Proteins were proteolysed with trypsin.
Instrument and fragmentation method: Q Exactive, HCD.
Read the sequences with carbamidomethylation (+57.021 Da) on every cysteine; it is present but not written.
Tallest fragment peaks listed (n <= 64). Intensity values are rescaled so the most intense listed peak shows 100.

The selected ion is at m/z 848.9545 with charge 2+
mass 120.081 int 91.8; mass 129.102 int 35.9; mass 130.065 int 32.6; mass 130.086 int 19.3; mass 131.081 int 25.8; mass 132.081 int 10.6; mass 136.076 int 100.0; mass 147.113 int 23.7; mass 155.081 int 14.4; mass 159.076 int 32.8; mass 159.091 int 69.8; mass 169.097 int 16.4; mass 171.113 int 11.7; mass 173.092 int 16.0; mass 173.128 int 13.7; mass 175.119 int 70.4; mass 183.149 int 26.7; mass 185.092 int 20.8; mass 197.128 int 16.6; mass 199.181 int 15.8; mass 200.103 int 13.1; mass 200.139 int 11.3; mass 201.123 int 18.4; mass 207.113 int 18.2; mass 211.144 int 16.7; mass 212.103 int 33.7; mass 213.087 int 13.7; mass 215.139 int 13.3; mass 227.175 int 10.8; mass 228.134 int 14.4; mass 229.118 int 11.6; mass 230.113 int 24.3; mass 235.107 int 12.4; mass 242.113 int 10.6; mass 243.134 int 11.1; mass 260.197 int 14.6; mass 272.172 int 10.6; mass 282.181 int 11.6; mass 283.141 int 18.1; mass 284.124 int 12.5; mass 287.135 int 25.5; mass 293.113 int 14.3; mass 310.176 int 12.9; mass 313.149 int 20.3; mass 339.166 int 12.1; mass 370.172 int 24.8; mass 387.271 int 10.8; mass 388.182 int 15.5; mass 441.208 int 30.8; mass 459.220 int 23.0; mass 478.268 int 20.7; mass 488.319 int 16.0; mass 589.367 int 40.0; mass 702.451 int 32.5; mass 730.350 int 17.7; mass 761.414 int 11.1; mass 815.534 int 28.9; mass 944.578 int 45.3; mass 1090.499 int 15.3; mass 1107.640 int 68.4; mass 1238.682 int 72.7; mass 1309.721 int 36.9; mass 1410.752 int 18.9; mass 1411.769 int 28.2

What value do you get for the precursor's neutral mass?
Neutral mass: 1695.894 Da; formula: (m/z − 1.00728) × 2.

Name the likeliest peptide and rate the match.
* SAQTAMYEILTTLVR [confident]

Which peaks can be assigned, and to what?
136.076 (imm. Y); 1238.682 (y10); 175.119 (y1); 1107.640 (y9); 944.578 (y8); 589.367 (y5); 1309.721 (y11); 212.103 (int(QT-H2O)); 159.076 (b2); 702.451 (y6); 441.208 (b5-H2O); 815.534 (y7); 131.081 (a2); 287.135 (b3); 370.172 (b4-H2O); 230.113 (int(QT)); 459.220 (b5); 197.128 (int(LT-H2O)); 488.319 (y4); 173.092 (int(TA)); 199.181 (int(IL-CO)); 388.182 (b4); 155.081 (int(TA-H2O)); 293.113 (int(YE)); 215.139 (int(LT)); 200.103 (int(AQ)); 243.134 (int(EI)); 387.271 (y3); 227.175 (int(IL))

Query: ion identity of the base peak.
It is imm. Y at m/z 136.076: the immonium ion of tyrosine.

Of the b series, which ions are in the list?
b2, b3, b4 and b5.